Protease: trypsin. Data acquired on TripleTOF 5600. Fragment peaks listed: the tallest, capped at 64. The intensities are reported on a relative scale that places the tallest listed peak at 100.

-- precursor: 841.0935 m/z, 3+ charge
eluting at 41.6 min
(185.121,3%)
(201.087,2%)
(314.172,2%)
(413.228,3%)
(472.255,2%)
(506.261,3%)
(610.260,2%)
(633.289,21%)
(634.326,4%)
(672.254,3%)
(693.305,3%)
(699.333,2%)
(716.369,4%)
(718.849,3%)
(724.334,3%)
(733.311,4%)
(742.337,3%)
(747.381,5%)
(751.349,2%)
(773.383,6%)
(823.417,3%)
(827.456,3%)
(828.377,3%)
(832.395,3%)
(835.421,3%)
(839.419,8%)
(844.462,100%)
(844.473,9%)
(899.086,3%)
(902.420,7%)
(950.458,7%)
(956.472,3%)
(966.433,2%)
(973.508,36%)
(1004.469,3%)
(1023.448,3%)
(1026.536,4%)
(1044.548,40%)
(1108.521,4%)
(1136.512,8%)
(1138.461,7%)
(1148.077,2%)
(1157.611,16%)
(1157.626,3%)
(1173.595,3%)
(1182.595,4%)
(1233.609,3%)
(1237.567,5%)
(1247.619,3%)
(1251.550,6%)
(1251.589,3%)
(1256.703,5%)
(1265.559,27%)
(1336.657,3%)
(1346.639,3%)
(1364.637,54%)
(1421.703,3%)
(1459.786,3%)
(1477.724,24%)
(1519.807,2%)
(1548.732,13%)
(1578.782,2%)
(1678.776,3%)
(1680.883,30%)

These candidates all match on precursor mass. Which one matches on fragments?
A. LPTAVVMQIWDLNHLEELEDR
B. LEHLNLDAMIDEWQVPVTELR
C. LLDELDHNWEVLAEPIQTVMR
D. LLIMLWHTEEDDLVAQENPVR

C, sequence LLDELDHNWEVLAEPIQTVMR. b and y ions matched in the spectrum: 1 for A, 3 for B, 18 for C and 1 for D.

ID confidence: 0.99
Interpreted peaks: y4 (506.261) | y5 (634.326) | y7 (844.473) | y8 (973.508) | y9 (1044.548) | y10 (1157.626) | y11 (1256.703) | y19²⁺ (1148.077) | b6 (699.333) | b8 (950.458) | b9 (1136.512) | b10 (1265.559) | b10²⁺ (633.289) | b11 (1364.637) | b12 (1477.724) | b13 (1548.732) | b14²⁺ (839.419) | b19²⁺ (1108.521) | y7-NH3 (827.456) | y8-NH3 (956.472) | y9-H2O (1026.536) | b11-H2O (1346.639) | a10 (1237.567) | a11 (1336.657) | precursor-NH3³⁺ (835.421) | internal-AE (201.087) | internal-LAE (314.172)